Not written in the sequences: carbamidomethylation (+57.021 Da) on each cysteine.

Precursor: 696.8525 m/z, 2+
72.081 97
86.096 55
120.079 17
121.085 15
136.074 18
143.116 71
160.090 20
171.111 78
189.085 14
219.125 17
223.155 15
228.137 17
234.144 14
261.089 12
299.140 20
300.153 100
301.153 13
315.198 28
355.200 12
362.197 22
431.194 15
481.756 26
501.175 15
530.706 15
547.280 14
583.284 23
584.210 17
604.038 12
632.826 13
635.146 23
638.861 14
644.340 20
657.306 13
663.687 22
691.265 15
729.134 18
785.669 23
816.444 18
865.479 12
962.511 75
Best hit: AVEMPGLFWGASK, fairly high
Chemical formula: C65H97N15O17S
Precursor mass error: -0.2 ppm
Explained intensity: 56%
Backbone bonds with an ion: 5 of 12
Source protein: Elongation factor 1-beta 1 (L484_022530, W9R533)
Labelled peaks: imm(V) at 72.081; imm(L/I) at 86.096; imm(F) at 120.079; a2 at 143.116; b2 at 171.111; y2 at 234.144; internal-EM at 261.089; b3 at 300.153; y4 at 362.197; b4 at 431.194; y9^2 at 481.756; y10^2 at 547.280; y9 at 962.511

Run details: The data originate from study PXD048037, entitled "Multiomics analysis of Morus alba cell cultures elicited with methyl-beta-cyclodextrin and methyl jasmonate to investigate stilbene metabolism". The biological source of the sample is Morus alba. Sample conditions: material: suspension culture cells; extract: total protein, phenol extraction, tryptic digest; time: 72 h. The protein sample was treated with trypsin for digestion. The mass spectrometer used was 6550 iFunnel Q-TOF LC/MS, with CID as the fragmentation method.